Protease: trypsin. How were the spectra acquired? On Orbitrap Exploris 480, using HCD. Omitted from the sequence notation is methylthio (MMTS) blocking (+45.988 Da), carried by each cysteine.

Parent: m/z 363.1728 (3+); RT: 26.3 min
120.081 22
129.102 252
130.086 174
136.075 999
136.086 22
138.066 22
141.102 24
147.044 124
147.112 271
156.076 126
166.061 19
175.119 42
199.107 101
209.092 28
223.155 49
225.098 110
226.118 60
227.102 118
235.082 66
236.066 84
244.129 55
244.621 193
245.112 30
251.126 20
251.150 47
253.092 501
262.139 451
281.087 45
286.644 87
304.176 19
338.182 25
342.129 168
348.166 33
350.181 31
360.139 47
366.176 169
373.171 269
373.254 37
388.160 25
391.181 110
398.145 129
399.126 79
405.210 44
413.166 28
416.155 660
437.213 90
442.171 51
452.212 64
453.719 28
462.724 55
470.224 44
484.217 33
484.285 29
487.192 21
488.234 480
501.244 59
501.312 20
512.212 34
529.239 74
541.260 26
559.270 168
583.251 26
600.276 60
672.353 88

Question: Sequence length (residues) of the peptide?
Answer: Residues: 9.

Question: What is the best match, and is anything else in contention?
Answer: YDHIAPEDK (99%)

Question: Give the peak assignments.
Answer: imm(Y) (136.075) | b3 (416.155) | internal DH (253.092) | y4 (488.234) | y2 (262.139) | y1 (147.112) | y3-H2O (373.171) | y1-H2O (129.102) | y4²⁺ (244.621) | y1-NH3 (130.086) | internal DHI (366.176) | internal PED (342.129) | y5 (559.270) | b3-H2O (398.145) | internal PE (227.102) | internal DH-CO (225.098) | y3 (391.181) | internal PE-CO (199.107) | internal DHIA (437.213) | y6 (672.353) | b4 (529.239) | b5 (600.276) | a4 (501.244) | y2-H2O (244.129) | y8²⁺ (462.724) | internal HI-CO (223.155) | internal HI (251.150) | y7²⁺ (405.210) | y4-H2O (470.224) | y2-NH3 (245.112) | internal APED (413.166) | internal PE-H2O (209.092) | y8-H2O²⁺ (453.719) | y5-H2O (541.260) | a3 (388.160)